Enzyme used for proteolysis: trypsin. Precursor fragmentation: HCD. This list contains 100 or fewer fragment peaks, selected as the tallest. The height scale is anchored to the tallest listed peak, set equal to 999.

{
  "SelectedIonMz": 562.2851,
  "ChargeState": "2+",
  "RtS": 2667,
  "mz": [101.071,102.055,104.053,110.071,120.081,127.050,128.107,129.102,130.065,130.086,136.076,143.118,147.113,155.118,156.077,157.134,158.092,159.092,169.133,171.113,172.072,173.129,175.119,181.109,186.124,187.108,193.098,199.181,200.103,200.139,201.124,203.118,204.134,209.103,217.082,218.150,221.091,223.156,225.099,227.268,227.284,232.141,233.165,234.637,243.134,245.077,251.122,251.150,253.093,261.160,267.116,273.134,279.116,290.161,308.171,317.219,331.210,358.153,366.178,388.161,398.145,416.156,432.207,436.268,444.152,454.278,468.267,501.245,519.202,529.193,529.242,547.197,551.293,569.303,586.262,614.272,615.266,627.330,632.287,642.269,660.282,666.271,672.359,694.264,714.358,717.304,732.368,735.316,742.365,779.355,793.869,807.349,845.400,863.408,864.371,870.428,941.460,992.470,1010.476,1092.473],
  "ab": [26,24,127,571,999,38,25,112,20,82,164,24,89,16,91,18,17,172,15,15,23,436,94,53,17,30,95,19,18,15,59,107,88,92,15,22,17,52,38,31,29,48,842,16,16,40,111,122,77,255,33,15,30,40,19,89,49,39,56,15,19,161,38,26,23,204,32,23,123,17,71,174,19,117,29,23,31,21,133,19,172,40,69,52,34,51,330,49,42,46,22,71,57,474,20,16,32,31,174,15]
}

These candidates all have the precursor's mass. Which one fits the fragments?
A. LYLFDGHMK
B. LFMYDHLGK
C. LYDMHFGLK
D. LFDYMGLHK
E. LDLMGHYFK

B, namely LFMYDHLGK. The b and y ion matches total 2 for A, 11 for B, 6 for C, 6 for D and 2 for E.

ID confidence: near certain
Interpreted peaks: Imm-F at 120.081, a2 at 233.165, Imm-H at 110.071, y7 at 863.408, y6 at 732.368, b2 at 261.160, y4 at 454.278, y8 at 1010.476, int(MYDH) at 547.197, Imm-Y at 136.076, int(YDH) at 416.156, Imm-M at 104.053, int(HL) at 251.150, y5 at 569.303, y1-18 at 129.102, int(FM-28) at 251.122, y1 at 147.113, y3 at 317.219, y2 at 204.134, y1-17 at 130.086, int(DH) at 253.093, int(YDHL) at 529.242, b6 at 807.349, y7-18 at 845.400, int(DHL) at 366.178, int(HL-28) at 223.156, a6 at 779.355, int(DH-28) at 225.099, y7^2 at 432.207, y6-18 at 714.358, y8-18 at 992.470, y2-17 at 187.108, int(FM) at 279.116, y4-18 at 436.268, int(LG-28) at 143.118, y5-18 at 551.293, int(HLG) at 308.171, y2-18 at 186.124, int(LG) at 171.113